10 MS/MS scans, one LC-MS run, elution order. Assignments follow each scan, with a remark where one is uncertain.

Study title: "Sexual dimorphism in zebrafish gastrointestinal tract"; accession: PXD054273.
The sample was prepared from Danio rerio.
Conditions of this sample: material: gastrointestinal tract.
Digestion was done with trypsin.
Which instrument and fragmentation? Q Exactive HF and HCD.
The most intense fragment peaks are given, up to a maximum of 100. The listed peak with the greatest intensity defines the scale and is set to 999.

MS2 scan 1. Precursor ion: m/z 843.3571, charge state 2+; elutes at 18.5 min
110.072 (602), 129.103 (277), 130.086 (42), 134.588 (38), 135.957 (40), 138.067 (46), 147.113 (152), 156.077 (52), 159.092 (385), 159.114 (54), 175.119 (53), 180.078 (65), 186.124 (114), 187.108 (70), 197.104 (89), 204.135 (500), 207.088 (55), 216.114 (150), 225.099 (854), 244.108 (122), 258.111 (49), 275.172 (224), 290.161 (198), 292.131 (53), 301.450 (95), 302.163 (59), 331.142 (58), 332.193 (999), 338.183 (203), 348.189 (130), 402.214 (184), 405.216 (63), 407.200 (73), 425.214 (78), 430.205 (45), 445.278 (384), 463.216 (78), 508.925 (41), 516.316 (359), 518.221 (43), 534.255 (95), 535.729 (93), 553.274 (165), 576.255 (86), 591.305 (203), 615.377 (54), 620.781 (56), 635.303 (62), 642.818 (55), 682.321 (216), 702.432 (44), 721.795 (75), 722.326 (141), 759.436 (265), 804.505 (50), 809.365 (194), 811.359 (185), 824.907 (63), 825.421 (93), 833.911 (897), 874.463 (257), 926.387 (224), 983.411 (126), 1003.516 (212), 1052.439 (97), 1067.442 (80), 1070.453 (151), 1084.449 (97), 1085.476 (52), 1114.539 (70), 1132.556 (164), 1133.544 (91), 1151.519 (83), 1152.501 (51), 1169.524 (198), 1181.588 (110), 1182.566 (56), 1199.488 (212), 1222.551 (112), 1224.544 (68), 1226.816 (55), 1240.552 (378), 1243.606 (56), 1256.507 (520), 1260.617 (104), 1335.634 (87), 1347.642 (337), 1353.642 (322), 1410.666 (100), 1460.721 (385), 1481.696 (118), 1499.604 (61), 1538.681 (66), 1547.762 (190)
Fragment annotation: 147.113 [y1 +K] | 348.189 [y3 +SN] | 463.216 [y4 +D] | 534.255 [y5 +A] | 635.303 [y6 +T] | 722.326 [y7 +S] | 809.365 [y8 +S] | 1199.488 [y11 +NT[Formyl]M[Oxidation]] | 1256.507 [y12 +G] | 721.795 [y13++ +W] | 1499.604 [y14 +G] | 187.108 [b2 +VS] | 430.205 [b4 +GW] | 129.103 [y1-H2O] | 130.086 [y1-NH3] | 1067.442 [y10-H2O] | 159.114 [a2] | 402.214 [a4] | 811.359 [precursor-CH4SO++] | 159.092 [imm. W]
Best candidate: VSGWGNT[Formyl]M[Oxidation]SSTADSNK (probable)
Theoretical neutral mass: 1684.6999 Da | Mass error: -0.1 ppm | Share of listed intensity explained: 20% | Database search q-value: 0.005

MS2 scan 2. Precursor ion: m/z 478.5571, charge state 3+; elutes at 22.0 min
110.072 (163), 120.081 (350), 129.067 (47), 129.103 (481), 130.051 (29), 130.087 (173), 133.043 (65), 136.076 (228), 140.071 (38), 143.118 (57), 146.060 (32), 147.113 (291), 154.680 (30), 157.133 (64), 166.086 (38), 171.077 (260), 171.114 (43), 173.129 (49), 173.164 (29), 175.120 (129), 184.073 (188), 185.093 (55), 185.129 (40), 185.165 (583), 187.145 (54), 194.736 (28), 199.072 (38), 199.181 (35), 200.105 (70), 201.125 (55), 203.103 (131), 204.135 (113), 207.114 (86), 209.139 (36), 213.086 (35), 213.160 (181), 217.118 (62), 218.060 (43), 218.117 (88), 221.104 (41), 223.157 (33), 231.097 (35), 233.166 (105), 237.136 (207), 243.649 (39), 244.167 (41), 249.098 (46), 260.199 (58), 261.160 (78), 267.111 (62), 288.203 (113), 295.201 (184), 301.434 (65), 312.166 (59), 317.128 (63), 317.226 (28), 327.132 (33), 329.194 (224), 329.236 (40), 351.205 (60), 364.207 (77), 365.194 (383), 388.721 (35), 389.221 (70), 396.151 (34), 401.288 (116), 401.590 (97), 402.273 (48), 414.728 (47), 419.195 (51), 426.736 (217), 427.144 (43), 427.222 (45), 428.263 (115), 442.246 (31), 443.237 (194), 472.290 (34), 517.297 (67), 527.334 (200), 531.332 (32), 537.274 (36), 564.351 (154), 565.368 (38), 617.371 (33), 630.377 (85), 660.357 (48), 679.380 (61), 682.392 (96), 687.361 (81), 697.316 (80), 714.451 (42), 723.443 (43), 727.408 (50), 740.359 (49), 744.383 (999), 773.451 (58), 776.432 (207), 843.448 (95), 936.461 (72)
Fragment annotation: 175.120 [y1 +R] | 288.203 [y2 +I] | 401.288 [y3 +I] | 564.351 [y4 +Y] | 679.380 [y5 +D] | 776.432 [y6 +P] | 388.721 [y6++] | 936.461 [y7 +C[Carbamidomethyl]] | 537.274 [y8++ +H] | 231.097 [b2 +TE] | 249.098 [b4++ +EH] | 213.086 [b2-H2O] | 203.103 [a2] | 110.072 [imm. H] | 133.043 [imm. C(cam)] | 136.076 [imm. Y] | 389.221 [y6++ isotope]
Best candidate: TEEHC[Carbamidomethyl]PDYIIR picked at isotope +1 (confident)
Theoretical neutral mass: 1431.6453 Da | Share of listed intensity explained: 16% | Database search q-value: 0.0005

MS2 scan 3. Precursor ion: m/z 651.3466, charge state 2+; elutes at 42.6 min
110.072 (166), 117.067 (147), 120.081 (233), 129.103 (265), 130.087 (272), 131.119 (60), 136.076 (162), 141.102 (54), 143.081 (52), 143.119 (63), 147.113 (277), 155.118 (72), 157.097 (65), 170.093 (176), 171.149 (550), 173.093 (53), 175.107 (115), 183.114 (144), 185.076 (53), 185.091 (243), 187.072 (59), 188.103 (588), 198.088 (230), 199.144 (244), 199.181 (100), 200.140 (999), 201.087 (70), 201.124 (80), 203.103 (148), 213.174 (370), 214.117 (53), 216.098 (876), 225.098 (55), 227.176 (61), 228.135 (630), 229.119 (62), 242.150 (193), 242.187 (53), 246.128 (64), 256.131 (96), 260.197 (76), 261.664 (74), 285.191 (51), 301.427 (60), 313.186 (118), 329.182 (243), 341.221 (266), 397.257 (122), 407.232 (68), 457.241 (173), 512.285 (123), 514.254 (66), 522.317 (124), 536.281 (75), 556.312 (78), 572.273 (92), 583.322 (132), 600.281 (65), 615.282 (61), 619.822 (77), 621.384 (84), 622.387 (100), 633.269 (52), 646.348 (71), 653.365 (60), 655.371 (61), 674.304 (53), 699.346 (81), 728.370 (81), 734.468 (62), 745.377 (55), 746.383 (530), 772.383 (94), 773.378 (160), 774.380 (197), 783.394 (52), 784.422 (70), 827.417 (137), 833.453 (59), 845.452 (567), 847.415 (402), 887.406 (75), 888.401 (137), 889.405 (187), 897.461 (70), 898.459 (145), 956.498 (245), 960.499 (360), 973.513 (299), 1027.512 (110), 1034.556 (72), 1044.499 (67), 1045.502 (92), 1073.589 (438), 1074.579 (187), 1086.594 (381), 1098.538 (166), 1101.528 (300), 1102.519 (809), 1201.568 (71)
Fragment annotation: 147.113 [y1 +K] | 260.197 [y2 +L] | 397.257 [y3 +H] | 512.285 [y4 +D] | 583.322 [y5 +A] | 746.383 [y6 +Y] | 845.452 [y7 +V] | 973.513 [y8 +Q] | 1086.594 [y9 +L] | 216.098 [b2 +[Carbamidomethyl]-SA] | 329.182 [b3 +L] | 457.241 [b4 +Q] | 556.312 [b5 +V] | 129.103 [y1-H2O] | 130.087 [y1-NH3] | 242.187 [y2-H2O] | 728.370 [y6-H2O] | 198.088 [b2-H2O] | 773.378 [b7-NH3] | 117.067 [a1] | 188.103 [a2] | 313.186 [int(ALQ)] | 341.221 [int(LQV)] | 110.072 [imm. H] | 136.076 [imm. Y]
Best candidate: [Carbamidomethyl]-SALQVYADHLK (likely)

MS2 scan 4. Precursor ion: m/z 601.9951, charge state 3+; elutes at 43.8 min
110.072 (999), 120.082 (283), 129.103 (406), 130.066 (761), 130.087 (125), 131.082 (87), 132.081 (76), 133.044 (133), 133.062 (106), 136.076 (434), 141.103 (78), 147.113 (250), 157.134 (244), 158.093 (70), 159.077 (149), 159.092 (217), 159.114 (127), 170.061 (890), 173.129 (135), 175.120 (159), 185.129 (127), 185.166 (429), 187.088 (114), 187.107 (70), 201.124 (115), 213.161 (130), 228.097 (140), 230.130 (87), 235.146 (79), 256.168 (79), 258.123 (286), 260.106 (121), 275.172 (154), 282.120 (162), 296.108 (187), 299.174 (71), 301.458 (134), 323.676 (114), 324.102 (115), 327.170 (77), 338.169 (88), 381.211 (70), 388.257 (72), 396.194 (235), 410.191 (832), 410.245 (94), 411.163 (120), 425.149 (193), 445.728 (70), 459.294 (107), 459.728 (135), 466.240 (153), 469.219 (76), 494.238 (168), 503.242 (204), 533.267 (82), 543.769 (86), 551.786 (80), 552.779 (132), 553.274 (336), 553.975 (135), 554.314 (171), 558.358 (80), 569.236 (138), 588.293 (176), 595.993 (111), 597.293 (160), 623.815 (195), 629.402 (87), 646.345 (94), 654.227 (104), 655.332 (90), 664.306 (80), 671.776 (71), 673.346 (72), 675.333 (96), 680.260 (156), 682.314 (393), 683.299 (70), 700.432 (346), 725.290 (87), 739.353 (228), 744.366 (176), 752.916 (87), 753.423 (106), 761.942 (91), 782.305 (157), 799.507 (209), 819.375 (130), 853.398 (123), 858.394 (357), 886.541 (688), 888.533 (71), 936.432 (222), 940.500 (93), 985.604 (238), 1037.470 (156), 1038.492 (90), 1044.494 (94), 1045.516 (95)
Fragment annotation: 147.113 [y1 +K] | 275.172 [y3 +GA] | 388.257 [y4 +L] | 459.294 [y5 +A] | 558.358 [y6 +V] | 629.402 [y7 +A] | 700.432 [y8 +A] | 799.507 [y9 +V] | 886.541 [y10 +S] | 985.604 [y11 +V] | 761.942 [y16++] | 282.120 [b3 +SGH] | 411.163 [b4 +E] | 569.236 [b6 +TG] | 682.314 [b7 +I] | 819.375 [b8 +H] | 410.191 [b8++] | 459.728 [b9++ +V] | 503.242 [b10++ +S] | 552.779 [b11++ +V] | 588.293 [b12++ +A] | 623.815 [b13++ +A] | 673.346 [b14++ +V] | 129.103 [y1-H2O] | 130.087 [y1-NH3] | 201.124 [y2-NH3] | 753.423 [y16-NH3++] | 664.306 [b7-H2O] | 494.238 [b10-H2O++] | 543.769 [b11-H2O++] | 595.993 [precursor-H2O+++] | 110.072 [imm. H]
Best candidate: SGHETGIHVSVAAVALGAK (confident)
Theoretical neutral mass: 1802.9639 Da | Mass error: -0.2 ppm | Share of listed intensity explained: 40% | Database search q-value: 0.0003

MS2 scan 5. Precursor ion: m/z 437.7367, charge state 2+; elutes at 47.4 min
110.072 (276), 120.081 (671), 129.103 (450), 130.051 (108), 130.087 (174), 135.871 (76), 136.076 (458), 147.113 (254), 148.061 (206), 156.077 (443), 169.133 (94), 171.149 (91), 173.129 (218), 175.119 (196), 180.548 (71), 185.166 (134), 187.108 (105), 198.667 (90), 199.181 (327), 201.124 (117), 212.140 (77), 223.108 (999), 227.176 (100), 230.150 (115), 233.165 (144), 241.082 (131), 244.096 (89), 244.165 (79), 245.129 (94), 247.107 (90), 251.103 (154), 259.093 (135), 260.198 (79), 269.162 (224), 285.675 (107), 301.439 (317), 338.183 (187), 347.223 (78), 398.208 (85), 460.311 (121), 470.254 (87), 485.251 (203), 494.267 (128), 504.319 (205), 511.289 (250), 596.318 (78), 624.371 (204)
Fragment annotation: 156.077 [y1 +H] | 269.162 [y2 +I] | 398.208 [y3 +E] | 511.289 [y4 +I] | 624.371 [y5 +L] | 251.103 [b2 +SY] | 223.108 [a2] | 110.072 [imm. H] | 136.076 [imm. Y]
Best candidate: SYLIEIH (confident)
Theoretical neutral mass: 873.4596 Da | Mass error: -0.9 ppm | Share of listed intensity explained: 34% | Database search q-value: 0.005

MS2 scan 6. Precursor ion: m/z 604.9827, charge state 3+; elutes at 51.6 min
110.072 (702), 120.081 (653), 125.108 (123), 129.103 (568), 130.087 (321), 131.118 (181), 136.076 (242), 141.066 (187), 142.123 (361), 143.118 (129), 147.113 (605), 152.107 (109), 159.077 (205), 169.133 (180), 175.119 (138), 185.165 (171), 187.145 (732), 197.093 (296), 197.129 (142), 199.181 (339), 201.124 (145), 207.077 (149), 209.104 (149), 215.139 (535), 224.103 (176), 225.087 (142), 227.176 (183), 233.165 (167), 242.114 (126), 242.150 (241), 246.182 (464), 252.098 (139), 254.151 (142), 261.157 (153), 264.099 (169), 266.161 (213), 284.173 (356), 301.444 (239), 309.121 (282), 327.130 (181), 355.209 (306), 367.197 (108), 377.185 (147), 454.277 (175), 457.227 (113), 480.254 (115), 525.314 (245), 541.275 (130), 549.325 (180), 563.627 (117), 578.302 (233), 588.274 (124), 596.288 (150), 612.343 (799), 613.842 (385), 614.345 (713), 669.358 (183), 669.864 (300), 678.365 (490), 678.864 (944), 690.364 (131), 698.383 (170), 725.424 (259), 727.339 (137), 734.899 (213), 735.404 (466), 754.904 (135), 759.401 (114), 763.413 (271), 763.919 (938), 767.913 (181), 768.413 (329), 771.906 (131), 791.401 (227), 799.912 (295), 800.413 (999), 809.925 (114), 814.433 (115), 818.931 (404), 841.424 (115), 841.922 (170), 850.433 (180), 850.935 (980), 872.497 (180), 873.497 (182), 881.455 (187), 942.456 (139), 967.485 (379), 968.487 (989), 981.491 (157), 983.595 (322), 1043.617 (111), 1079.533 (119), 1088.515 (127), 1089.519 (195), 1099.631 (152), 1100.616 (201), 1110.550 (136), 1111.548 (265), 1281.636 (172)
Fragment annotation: 147.113 [y1 +K] | 284.173 [y2 +H] | 355.209 [y3 +A] | 454.277 [y4 +V] | 525.314 [y5 +A] | 612.343 [y6 +S] | 725.424 [y7 +L] | 872.497 [y8 +F] | 1099.631 [y11 +GGL] | 799.912 [y16++] | 850.433 [y17++ +T] | 215.139 [b2 +LT] | 1088.515 [b11] | 129.103 [y1-H2O] | 130.087 [y1-NH3] | 266.161 [y2-H2O] | 767.913 [y16-CH4SO++] | 791.401 [y16-NH3++] | 841.424 [y17-H2O++] | 841.922 [y17-NH3++] | 197.129 [b2-H2O] | 254.151 [b3-H2O] | 187.145 [a2] | 242.150 [int(AVA)] | 110.072 [imm. H] | 120.081 [imm. F] | 768.413 [y16-CH4SO++ isotope] | 873.497 [y8 isotope]
Best candidate: LTGM[Oxidation]TGHGGLFLSAVAHK (probable)
Theoretical neutral mass: 1811.9352 Da | Mass error: -4.9 ppm | Share of listed intensity explained: 33% | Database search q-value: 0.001

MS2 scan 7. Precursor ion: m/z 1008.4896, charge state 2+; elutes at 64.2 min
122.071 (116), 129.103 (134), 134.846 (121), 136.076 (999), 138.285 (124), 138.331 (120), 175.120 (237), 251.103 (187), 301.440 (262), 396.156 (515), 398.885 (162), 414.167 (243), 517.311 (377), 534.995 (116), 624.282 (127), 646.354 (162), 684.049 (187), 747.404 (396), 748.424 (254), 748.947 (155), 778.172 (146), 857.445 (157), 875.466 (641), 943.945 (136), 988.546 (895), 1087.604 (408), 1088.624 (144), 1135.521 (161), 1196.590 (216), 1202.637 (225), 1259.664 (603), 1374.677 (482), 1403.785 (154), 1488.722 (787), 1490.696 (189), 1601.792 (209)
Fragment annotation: 175.120 [y1 +R] | 517.311 [y5] | 646.354 [y6 +E] | 747.404 [y7 +T] | 875.466 [y8 +Q] | 988.546 [y9 +I] | 1087.604 [y10 +V] | 1202.637 [y11 +D] | 1259.664 [y12 +G] | 1374.677 [y13 +D] | 1488.722 [y14 +N] | 1601.792 [y15 +L] | 251.103 [b2 +YS] | 414.167 [b3 +Y] | 857.445 [y8-H2O] | 396.156 [b3-H2O] | 136.076 [imm. Y]
Best candidate: YSYLNDGDVIQTEGATLR picked at isotope +1 (confident)
Theoretical neutral mass: 2013.9643 Da | Share of listed intensity explained: 71% | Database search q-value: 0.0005

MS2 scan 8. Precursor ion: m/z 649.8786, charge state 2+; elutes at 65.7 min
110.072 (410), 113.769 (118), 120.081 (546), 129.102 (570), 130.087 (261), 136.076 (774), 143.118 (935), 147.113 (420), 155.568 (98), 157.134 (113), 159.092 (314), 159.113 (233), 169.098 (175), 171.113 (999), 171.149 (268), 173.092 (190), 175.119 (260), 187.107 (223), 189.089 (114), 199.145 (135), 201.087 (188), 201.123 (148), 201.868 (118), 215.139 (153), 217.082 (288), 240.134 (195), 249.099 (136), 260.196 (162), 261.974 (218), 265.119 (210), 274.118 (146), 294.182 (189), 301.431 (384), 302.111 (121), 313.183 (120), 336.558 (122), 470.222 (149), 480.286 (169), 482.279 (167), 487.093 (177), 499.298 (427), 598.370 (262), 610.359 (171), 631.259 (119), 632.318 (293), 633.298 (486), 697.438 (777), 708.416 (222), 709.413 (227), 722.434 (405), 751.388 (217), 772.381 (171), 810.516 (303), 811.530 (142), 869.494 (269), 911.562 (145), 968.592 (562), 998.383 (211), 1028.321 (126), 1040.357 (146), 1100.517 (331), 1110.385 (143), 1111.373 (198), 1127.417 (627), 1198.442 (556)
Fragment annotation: 175.119 [y1 +R] | 499.298 [y4 +PNI] | 598.370 [y5 +V] | 697.438 [y6 +V] | 810.516 [y7 +L] | 911.562 [y8 +T] | 968.592 [y9 +G] | 217.082 [b2 +TD] | 482.279 [y4-NH3] | 470.222 [b5-H2O] | 189.089 [a2]
Best candidate: TDIGTLVVPNIR picked at isotope +1 (confident)
Theoretical neutral mass: 1296.7402 Da | Share of listed intensity explained: 19% | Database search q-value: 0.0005

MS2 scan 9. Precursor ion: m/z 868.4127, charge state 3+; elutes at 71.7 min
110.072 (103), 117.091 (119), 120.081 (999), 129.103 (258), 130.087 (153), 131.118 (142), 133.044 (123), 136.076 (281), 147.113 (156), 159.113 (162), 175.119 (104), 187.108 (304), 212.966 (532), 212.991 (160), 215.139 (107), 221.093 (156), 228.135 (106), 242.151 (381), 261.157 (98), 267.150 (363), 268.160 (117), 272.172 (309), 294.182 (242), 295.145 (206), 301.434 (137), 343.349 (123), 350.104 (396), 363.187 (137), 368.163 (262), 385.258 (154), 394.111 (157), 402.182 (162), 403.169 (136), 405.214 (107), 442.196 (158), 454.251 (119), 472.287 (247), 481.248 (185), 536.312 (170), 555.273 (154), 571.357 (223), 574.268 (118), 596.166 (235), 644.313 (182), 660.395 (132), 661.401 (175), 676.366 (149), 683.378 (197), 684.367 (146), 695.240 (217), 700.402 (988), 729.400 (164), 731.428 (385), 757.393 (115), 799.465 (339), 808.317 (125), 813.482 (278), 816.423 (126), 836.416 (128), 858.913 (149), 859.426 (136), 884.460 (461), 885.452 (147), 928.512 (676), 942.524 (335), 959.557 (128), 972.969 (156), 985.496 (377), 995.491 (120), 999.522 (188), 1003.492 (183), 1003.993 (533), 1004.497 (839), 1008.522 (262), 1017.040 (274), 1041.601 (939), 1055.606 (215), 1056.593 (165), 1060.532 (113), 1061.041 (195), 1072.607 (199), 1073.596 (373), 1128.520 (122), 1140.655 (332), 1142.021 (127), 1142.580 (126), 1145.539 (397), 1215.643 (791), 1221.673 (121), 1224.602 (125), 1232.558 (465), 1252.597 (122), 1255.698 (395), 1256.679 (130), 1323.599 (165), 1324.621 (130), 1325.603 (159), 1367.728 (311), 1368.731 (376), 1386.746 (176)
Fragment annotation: 147.113 [y1 +K] | 294.182 [y2 +F] | 536.312 [y4 +LE] | 683.378 [y5 +F] | 884.460 [y7 +SN] | 985.496 [y8 +T] | 1145.539 [y9 +C[Carbamidomethyl]] | 1232.558 [y10 +S] | 187.108 [b2 +VS] | 129.103 [y1-H2O] | 130.087 [y1-NH3] | 405.214 [y3-H2O] | 1128.520 [y9-NH3] | 1224.602 [b11-H2O] | 159.113 [a2] | 110.072 [imm. H] | 120.081 [imm. F] | 133.044 [imm. C(cam)]
Best candidate: VSVQQFHLDTSQSC[Carbamidomethyl]TSNFLEFK picked at isotope +1 (probable)
Theoretical neutral mass: 2601.2170 Da | Share of listed intensity explained: 20% | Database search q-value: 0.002

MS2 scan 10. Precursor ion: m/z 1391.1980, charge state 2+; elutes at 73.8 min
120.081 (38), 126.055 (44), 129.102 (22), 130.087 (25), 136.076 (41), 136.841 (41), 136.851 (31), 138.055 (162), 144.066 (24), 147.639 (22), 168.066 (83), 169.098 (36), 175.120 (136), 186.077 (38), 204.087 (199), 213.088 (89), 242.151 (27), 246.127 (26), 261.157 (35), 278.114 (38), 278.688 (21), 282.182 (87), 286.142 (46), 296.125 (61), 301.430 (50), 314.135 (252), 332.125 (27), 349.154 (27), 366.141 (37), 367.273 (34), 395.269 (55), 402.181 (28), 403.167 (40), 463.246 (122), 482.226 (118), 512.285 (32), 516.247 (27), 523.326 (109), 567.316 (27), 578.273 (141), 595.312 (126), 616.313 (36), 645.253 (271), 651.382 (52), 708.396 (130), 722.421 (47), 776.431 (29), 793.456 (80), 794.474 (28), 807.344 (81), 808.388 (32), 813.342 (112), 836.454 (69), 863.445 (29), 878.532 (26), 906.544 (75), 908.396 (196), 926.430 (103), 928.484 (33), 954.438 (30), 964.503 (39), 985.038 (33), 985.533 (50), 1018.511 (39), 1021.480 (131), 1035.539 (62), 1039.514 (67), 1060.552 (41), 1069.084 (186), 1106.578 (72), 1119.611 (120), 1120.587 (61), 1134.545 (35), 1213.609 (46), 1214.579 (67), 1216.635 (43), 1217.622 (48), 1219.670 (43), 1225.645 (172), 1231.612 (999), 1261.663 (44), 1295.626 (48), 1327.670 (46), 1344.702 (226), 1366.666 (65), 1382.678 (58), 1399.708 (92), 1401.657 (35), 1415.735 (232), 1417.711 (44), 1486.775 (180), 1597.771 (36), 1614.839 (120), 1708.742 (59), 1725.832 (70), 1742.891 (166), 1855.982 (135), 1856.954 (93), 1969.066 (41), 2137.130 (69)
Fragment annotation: 175.120 [y1 +R] | 463.246 [y3 +C[Carbamidomethyl]K] | 578.273 [y4 +D] | 807.344 [y6 +ND] | 908.396 [y7 +T] | 1021.480 [y8 +L] | 1134.545 [y9 +L] | 1231.612 [y10 +P] | 1344.702 [y11 +L] | 1415.735 [y12 +A] | 1486.775 [y13 +A] | 1614.839 [y14 +Q] | 1742.891 [y15 +Q] | 1855.982 [y16 +L] | 928.484 [y16++] | 1969.066 [y17 +L] | 985.038 [y17++] | 2137.130 [y19 +PA] | 1069.084 [y19++] | 1119.611 [y20++ +T] | 1225.645 [y22++ +PD] | 332.125 [b3 +YN[Ammonia-loss]A] | 645.253 [b6 +PDT] | 813.342 [b8 +PA] | 926.430 [b9 +L] | 1039.514 [b10 +L] | 1295.626 [b12 +QQ] | 1366.666 [b13 +A] | 1213.609 [y10-H2O] | 1214.579 [y10-NH3] | 1327.670 [y11-NH3] | 863.445 [y15-NH3++] | 1060.552 [y19-NH3++] | 1216.635 [y22-H2O++] | 1382.678 [precursor-NH3++] | 169.098 [int(AP)] | 213.088 [int(PD)] | 242.151 [int(LQ)] | 282.182 [int(PAL)] | 296.125 [int(PDT-H2O)] | 314.135 [int(PDT)] | 395.269 [int(PALL)] | 482.226 [int(PDTPA)] | 523.326 [int(PALLQ)] | 595.312 [int(PDTPAL)] | 651.382 [int(PALLQQ)] | 136.076 [imm. Y] | 985.533 [y17++ isotope]
Best candidate: YN[Ammonia-loss]APDTPALLQQAALPLLTNDDC[Carbamidomethyl]KR (possible)